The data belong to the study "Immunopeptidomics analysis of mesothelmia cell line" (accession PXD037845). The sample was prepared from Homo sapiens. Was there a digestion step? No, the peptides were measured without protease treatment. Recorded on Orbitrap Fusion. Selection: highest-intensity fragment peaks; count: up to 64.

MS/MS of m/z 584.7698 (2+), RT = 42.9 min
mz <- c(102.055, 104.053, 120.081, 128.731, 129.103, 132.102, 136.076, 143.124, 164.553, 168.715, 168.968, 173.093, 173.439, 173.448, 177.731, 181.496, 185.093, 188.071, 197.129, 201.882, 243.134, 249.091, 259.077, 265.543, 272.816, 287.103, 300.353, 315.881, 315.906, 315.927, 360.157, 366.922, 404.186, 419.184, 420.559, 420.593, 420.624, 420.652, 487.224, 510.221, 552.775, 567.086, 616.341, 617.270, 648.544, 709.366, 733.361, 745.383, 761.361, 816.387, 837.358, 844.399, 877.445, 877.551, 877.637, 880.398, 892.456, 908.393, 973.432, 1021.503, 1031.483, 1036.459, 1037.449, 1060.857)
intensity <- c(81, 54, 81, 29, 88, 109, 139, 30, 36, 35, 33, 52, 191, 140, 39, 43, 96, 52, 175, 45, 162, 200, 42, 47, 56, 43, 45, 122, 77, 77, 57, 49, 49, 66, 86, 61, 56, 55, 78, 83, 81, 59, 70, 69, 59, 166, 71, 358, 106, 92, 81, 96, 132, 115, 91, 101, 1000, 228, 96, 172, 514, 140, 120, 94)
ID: M(+15.99)EFERQAEI
How sure: high, 99%
Intensity explained: 45%
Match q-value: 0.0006
Protein's organism: Homo sapiens
Measured neutral mass: 1167.525 Da
Assigned peaks: 132.102: y1 +I, 616.341: y5, 745.383: y6 +E, 892.456: y7 +F, 1021.503: y8 +E, 837.358: b6, 419.184: b6++, 908.393: b7 +A, 1037.449: b8 +E, 243.134: y2-H2O, 259.077: b2-H2O, 360.157: b3-CH4SO, 844.399: b7-CH4SO, 510.221: b8-H2O++, 249.091: a2, 880.398: a7, 552.775: precursor-CH4SO++, 102.055: Imm-E, 104.053: Imm-M, 120.081: Imm-F